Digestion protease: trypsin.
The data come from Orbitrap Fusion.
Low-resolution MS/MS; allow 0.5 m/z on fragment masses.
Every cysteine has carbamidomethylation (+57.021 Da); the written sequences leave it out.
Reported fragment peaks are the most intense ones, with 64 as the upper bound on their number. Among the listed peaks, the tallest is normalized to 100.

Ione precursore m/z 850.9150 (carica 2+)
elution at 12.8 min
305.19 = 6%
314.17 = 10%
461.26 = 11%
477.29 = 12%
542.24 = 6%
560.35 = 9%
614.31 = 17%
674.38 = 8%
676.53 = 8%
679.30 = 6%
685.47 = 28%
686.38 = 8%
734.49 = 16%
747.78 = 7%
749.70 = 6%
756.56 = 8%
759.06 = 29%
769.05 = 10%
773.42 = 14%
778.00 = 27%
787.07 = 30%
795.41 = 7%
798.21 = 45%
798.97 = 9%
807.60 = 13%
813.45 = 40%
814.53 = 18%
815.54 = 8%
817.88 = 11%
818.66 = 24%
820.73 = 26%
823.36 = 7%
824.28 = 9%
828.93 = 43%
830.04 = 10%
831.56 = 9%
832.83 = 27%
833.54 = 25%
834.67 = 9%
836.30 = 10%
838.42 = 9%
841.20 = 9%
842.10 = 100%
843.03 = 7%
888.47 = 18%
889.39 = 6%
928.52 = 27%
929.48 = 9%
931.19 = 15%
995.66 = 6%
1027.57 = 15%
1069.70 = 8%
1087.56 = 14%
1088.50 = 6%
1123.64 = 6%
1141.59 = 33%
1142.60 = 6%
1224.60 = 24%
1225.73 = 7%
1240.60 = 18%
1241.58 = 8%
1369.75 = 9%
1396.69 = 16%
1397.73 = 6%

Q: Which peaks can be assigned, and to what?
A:
305.19 y3
314.17 b3-H2O
461.26 b4
477.29 y5
542.24 b5-H2O
560.35 b5
614.31 y6
674.38 b6
676.53 y13-H2O^2+
685.47 y7 or y13^2+
734.49 b14^2+
756.56 b7-NH3
759.06 y14^2+
773.42 b7
778.00 b15^2+
795.41 y8-H2O
807.60 y15^2+
813.45 y8
814.53 y8 isotope
842.10 parent-H2O^2+
888.47 b8
889.39 b8 isotope
928.52 y9
929.48 y9 isotope
1027.57 y10
1087.56 b10
1088.50 b10 isotope
1123.64 y11-H2O
1141.59 y11
1142.60 y11 isotope
1224.60 b11
1225.73 b11 isotope
1240.60 y12
1241.58 y12 isotope
1369.75 y13
1396.69 b13
1397.73 b13 isotope

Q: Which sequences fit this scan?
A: SPFEVNVDKAHGDASK
Conf.: almost certain

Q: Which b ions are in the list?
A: b4, b5, b6, b7, b8, b10, b11, b13, b14 and b15.